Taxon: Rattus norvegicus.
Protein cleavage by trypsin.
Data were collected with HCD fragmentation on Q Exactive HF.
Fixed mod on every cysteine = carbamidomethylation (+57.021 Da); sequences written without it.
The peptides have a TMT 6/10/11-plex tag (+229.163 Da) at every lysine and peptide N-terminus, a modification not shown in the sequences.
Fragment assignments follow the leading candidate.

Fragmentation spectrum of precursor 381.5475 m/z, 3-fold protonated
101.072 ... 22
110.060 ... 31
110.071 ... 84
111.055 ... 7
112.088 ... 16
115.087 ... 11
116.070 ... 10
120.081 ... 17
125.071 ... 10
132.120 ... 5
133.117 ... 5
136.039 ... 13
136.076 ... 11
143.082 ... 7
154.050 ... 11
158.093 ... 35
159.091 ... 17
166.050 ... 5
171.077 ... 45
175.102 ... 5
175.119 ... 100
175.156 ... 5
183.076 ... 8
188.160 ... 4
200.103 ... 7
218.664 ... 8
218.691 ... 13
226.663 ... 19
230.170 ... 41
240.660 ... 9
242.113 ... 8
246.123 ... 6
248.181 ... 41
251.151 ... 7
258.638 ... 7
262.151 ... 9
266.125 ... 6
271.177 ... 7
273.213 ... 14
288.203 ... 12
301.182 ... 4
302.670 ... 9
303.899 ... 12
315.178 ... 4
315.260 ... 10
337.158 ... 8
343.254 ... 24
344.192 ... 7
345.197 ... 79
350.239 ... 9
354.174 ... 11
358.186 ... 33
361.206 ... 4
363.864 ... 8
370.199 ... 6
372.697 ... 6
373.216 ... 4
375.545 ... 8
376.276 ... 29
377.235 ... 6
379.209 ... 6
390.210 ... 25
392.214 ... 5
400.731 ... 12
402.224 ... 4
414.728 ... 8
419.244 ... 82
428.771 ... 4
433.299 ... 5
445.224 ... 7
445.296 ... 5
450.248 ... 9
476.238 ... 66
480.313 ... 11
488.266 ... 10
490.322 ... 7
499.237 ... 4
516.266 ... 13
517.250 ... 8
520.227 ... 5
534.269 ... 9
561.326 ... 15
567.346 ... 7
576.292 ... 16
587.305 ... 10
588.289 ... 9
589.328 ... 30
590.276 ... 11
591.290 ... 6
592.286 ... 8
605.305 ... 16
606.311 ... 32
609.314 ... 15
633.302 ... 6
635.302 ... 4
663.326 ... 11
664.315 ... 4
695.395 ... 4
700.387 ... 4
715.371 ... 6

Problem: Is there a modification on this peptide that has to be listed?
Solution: None to report.

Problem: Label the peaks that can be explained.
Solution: 175.12 = y1 +R | 262.15 = y2 +S | 390.21 = y3 +Q | 576.29 = y4 +W | 663.33 = y5 +S | 343.25 = b1 +L | 480.31 = b2 +H | 240.66 = b2^2+ | 567.35 = b3 +S | 158.09 = y1-NH3 | 315.26 = a1 | 375.55 = precursor-H2O^3+ | 101.07 = Imm-Q | 110.07 = Imm-H | 112.09 = Imm-R-NH3 | 159.09 = Imm-W | 230.17 = intact tag

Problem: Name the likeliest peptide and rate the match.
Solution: LHSWQSR (secure, 98%)